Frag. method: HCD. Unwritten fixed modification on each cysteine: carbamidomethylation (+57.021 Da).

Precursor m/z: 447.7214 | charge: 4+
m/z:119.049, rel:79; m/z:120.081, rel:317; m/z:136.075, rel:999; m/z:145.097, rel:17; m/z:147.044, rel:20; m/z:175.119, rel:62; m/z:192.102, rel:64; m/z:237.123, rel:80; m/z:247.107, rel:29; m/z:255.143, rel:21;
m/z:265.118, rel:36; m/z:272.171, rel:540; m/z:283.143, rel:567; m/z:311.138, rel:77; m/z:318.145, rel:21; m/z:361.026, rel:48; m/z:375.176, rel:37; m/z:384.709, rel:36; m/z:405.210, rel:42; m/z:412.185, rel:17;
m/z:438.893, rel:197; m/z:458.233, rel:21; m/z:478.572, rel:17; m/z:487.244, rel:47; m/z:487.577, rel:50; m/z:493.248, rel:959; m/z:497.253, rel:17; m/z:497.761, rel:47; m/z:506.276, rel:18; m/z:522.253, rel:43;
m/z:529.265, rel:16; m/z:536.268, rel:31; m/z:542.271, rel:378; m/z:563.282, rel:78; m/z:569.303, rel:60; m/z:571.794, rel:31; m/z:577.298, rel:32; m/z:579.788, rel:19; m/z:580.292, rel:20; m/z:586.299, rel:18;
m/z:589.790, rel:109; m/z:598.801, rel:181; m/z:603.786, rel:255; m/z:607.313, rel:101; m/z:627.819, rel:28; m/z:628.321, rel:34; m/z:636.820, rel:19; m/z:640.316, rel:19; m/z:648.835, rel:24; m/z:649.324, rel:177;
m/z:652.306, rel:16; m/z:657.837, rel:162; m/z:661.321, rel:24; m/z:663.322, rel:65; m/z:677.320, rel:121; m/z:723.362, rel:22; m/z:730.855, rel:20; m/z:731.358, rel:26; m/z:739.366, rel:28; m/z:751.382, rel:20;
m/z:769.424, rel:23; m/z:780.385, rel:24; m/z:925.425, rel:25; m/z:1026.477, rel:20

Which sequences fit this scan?
YFYTAMSRPGRGEPR - 99%

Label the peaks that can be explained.
120.081 (immonium F), 136.075 (immonium Y), 175.119 (y(1)+), 237.123 (internal YT-CO), 247.107 (internal YT-H2O), 255.143 (y(2)-NH3+), 265.118 (internal YT), 272.171 (y(2)+), 283.143 (a(2)+), 311.138 (b(2)+), 384.709 (y(7)++), 405.210 (y(11)+++), 412.185 (internal FYT), 438.893 (y(12)+++), 458.233 (y(4)+), 493.248 (y(13)+++), 497.761 (y(9)-NH3++), 506.276 (y(9)++), 542.271 (y(14)+++), 563.282 (y(10)-NH3++), 571.794 (y(10)++), 598.801 (y(11)-NH3++), 607.313 (y(11)++), 648.835 (y(12)-H2O++), 649.324 (y(12)-NH3++), 657.837 (y(12)++), 730.855 (y(13)-NH3++), 731.358 (y(13)-NH3++ isotope), 739.366 (y(13)++), 751.382 (y(7)-NH3+)

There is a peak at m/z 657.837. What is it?
You are looking at y(12)++ at m/z 657.837, which corresponds to the last 12 residues (TAMSRPGRGEPR), charge 2+.

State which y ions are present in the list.
y1, y2, y4, y7, y9, y10, y11, y12, y13 and y14.